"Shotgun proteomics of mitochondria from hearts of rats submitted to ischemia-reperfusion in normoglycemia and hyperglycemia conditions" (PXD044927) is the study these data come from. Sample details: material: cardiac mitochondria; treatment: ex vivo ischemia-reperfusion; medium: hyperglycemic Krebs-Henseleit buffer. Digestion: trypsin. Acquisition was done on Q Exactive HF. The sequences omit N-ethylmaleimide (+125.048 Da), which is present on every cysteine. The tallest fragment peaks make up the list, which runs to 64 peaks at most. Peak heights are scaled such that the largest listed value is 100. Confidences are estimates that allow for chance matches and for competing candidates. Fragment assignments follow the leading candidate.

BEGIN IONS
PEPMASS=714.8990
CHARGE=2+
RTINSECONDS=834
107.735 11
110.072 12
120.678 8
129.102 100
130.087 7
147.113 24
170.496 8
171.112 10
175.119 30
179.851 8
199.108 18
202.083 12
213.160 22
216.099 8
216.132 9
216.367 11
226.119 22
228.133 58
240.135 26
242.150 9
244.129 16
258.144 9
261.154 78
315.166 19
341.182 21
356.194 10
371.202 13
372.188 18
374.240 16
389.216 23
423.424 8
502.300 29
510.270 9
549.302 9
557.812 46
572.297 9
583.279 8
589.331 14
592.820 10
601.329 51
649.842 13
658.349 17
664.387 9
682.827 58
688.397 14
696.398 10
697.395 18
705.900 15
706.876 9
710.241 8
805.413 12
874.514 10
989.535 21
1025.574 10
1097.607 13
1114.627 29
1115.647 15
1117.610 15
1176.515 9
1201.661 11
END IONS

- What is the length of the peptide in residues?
  The peptide has 13 residues.

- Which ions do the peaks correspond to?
  129.102: y1-H2O, 130.087: y1-NH3, 147.113: y1, 202.083: NS internal, 216.099: NT internal, 216.132: SK internal, 228.133: b2, 244.129: y2-NH3, 261.154: y2, 315.166: b3, 371.202: b7^2+, 374.240: y3, 549.302: y10-NH3^2+, 557.812: y10^2+, 572.297: y5-NH3, 589.331: y5, 592.820: y11-NH3^2+, 601.329: y11^2+, 649.842: y12-NH3^2+, 658.349: y12^2+, 688.397: y6, 1097.607: y10-NH3, 1114.627: y10, 1201.661: y11

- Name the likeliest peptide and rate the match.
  {"INSPNSKVNTLNK": "90%"}

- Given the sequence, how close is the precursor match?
  With a calculated m/z of 714.8939, the error comes to +7.1 ppm.